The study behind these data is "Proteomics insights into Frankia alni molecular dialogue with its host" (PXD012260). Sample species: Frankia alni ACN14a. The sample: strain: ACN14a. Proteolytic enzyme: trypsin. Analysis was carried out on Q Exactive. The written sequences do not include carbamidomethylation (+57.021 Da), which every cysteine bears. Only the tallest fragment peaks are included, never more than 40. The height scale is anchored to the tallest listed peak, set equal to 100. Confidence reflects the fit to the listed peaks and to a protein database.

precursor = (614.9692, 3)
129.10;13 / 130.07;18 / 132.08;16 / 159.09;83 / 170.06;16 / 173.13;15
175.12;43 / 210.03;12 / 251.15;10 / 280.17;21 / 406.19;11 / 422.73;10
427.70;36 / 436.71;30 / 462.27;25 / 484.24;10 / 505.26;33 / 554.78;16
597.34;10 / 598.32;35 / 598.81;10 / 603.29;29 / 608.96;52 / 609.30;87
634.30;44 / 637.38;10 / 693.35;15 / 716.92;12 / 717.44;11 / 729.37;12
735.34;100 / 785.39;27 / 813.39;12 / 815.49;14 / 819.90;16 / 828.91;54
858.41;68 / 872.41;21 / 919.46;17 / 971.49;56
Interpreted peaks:
175.12,y1 +R
406.19,y3 +CA
505.26,y4 +V
634.30,y5 +E
735.34,y6 +T
872.41,y7 +H
436.71,y7++
785.39,y13++
828.91,y14++ +S
729.37,b6
858.41,b7 +E
971.49,b8 +I
554.78,b9++ +H
427.70,y7-H2O++
484.24,y8-H2O++
819.90,y14-H2O++
608.96,p-H2O+++
609.30,p-NH3+++
251.15,IH internal
159.09,imm W
Interpretation: WSALRDEIHTEVCAR 0.99
Molecular formula: C78H123N25O25S | Calculated monoisotopic mass: 1841.8843 Da | Precursor error: +0.8 ppm | Protein match: Trehalase (FRAAL4527, Q0RH64) | Observed mass: 1841.886 Da